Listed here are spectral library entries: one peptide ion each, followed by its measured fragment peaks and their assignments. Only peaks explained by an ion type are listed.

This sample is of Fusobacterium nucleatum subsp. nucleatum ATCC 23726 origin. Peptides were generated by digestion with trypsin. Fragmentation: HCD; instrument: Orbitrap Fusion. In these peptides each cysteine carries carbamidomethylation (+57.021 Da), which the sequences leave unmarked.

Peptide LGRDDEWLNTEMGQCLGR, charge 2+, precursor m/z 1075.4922
158.093 14 y1-NH3
175.119 66 y1
232.141 15 y2
274.122 13 int CL
327.214 13 b3
345.225 20 y3
442.241 20 b4
557.269 100 b5
686.312 38 b6
690.337 21 y6
821.378 38 y7
872.393 17 b7
950.422 18 y8
957.480 13 a8
985.476 28 b8
1051.468 19 y9
1066.491 23 p-H2O^2
1066.984 49 p-NH3^2
1099.519 15 b9
1165.515 39 y10
1278.600 39 y11
1329.611 32 b11
1464.674 37 y12
1593.716 44 y13
1708.749 14 y14
Probability: 0.99

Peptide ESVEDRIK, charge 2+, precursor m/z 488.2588
102.055 16 a1
129.102 100 y1-H2O
130.087 22 y1-NH3
147.113 60 y1
189.087 10 a2
199.072 16 b2-H2O
217.082 7 b2
260.198 12 y2
298.141 5 b3-H2O
380.223 8 y6^2
416.299 16 y3
423.739 8 y7^2
479.255 15 p-H2O^2
531.327 27 y4
642.359 17 y5-H2O
660.369 53 y5
698.312 9 b6-H2O
759.438 19 y6
846.470 8 y7
Probability: 0.99